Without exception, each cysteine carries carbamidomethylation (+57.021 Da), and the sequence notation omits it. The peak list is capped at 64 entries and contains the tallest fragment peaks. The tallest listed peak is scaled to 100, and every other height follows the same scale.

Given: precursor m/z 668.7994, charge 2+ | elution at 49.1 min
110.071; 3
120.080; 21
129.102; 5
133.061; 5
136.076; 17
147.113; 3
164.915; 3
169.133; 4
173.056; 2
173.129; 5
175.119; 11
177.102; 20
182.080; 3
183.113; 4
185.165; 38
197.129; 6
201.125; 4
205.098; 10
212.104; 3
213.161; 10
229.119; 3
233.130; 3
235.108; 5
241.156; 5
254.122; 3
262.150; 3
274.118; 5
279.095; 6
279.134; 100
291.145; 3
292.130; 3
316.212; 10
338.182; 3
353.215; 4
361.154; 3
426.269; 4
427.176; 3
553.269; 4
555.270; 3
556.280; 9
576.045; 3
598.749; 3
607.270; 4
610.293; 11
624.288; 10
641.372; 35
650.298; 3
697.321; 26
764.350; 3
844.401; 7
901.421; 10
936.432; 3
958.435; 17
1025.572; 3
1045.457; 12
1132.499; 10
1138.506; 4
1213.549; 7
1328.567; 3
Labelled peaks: 697.321 [y7], 120.080 [immonium F], 177.102 [a2], 958.435 [y10], 1045.457 [y11], 610.293 [y6], 175.119 [y1], 901.421 [y9], 1132.499 [y12], 205.098 [b2], 844.401 [y8], 274.118 [b3-18], 553.269 [y5], 262.150 [y2], 361.154 [b4-18], 292.130 [b3]
What it could be:
- GFSSGGFSGGSFSR (99%)
Mods: none
Monoisotopic mass: 1335.5844 Da
Intensity explained: 32%
Cleavages seen: 10 of 13
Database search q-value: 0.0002
Observed mass: 1335.584 Da
Peptide ends: one end was not made by the enzyme

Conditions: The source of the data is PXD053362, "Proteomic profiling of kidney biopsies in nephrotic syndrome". Organism: Homo sapiens. Sample conditions: material: laser-microdissected kidney biopsy tissue (FFPE); clinical group: idiopathic nephrotic syndrome. The digesting enzyme was trypsin. Precursors were fragmented using HCD; instrument: Orbitrap Exploris 480.